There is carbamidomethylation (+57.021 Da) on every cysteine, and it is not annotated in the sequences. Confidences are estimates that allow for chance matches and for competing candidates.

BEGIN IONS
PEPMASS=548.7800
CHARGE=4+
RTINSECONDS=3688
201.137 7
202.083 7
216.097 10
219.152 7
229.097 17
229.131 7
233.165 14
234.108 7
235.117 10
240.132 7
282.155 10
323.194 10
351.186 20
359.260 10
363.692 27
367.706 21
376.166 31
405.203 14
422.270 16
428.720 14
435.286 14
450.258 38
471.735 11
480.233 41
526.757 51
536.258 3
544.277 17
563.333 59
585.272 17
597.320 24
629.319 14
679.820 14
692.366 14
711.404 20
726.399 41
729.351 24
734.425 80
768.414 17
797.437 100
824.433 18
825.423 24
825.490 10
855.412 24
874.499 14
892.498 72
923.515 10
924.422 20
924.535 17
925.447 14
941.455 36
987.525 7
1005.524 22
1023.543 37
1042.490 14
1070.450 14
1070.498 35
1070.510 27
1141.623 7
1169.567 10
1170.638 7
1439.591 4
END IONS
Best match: RGHVFEESQVMGTPMFIVK [confident]
Mods: none
Molecular formula: C98H154N26O27S2
Theoretical neutral mass: 2191.0918 Da
Explained intensity: 42%
Cleavages seen: 10 of 18
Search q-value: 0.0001
Observed mass: 2191.091 Da
Stretches of unproven order: R1-H3, S8-Q9, G12-T13, P14-F16, I17-K19
Marked peaks:
ion	m/z
a3	323.194
b3	351.186
y3	359.260
b6²⁺	363.692
int(PMF)	376.166
b4	450.258
b9-H2O²⁺	526.757
precursor-H2O⁴⁺	544.277
b5	597.320
y6	734.425
b7	855.412
y8-H2O	874.499
y8	892.498
b8-H2O	924.422
y9-H2O	1005.524
y9	1023.543
b9	1070.498
b10	1169.567

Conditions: The sample analysed here came from Oncorhynchus mykiss. Conditions of this sample: material: posterior intestinal mucosa; treatment: Yersinia ruckeri biotype 1 (CSF007-82) bath exposure; time: 3 days post exposure; extract: FASP tryptic digest. Proteins were subjected to digestion with trypsin. The instrument in this experiment was TripleTOF 5600.